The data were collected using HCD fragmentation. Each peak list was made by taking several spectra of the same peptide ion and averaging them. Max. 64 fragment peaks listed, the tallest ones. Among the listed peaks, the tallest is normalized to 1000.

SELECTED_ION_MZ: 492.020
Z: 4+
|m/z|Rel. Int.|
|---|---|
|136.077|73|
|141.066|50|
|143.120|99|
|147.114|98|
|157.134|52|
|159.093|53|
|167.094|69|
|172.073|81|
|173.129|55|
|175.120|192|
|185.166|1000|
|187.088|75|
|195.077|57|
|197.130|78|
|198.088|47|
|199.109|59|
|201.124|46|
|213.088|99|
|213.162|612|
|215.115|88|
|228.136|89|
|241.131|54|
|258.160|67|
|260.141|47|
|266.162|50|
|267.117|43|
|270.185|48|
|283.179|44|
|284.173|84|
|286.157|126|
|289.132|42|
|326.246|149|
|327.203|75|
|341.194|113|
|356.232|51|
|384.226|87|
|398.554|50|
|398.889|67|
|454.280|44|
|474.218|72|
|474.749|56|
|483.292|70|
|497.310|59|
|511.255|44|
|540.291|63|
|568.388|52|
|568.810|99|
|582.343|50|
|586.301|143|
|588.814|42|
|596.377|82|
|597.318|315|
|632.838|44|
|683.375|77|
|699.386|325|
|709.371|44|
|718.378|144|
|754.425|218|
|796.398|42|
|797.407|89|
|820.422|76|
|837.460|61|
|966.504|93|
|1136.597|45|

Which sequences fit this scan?
1. IVIVGGGAGGLEM[Carbamidomethyl]ATQLGHK - fairly confident, 95%
2. IVIVGGGAGGLE[Carbamidomethyl]MATQLGHK - doubtful, 5%
The peaks do not settle the modification site.

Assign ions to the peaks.
  147.114 y1
  284.173 y2
  341.194 y3
  454.280 y4
  582.343 y5
  683.375 y6
  754.425 y7
  820.422 y17++
  213.162 b2
  326.246 b3
  596.377 b7
  266.162 y2-H2O
  185.166 a2
  568.388 a7
  172.073 int GGG
  228.136 int GGL
  270.185 int IVG
  327.203 int IVGG

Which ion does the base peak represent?
The peak at m/z 185.166 is the ion a2, which here means the first 2 residues (IV), charge 1+, minus CO.